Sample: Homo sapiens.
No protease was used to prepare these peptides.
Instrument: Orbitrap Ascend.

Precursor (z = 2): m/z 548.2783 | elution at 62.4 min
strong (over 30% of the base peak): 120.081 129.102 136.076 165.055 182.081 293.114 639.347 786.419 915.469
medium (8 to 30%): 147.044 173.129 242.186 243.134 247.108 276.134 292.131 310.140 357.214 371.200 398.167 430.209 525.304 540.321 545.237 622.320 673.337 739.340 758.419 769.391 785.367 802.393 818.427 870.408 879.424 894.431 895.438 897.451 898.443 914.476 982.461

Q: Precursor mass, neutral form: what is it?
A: 1094.542 Da; that is (m/z − 1.00728) times 2.

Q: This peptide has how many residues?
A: It contains 9 residues.

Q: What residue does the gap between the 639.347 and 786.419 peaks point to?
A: The distance between the peaks is 147.072, which fits the residue mass of phenylalanine (F), 147.068.

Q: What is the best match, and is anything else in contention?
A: LKDPANFQY
Posterior probability: 0.99

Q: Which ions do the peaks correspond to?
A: 120.08 (imm F) | 136.08 (imm Y) | 182.08 (y1) | 242.19 (b2) | 276.13 (internal FQ) | 292.13 (y2-H2O) | 293.11 (y2-NH3) | 310.14 (y2) | 357.21 (b3) | 398.17 (internal DPAN) | 430.21 (internal PANF) | 525.30 (b5) | 622.32 (b6-NH3) | 639.35 (b6) | 739.34 (y6) | 758.42 (a7) | 769.39 (b7-NH3) | 786.42 (b7) | 897.45 (b8-NH3) | 914.48 (b8) | 982.46 (y8)

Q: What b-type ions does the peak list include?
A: b2, b3, b5, b6, b7 and b8.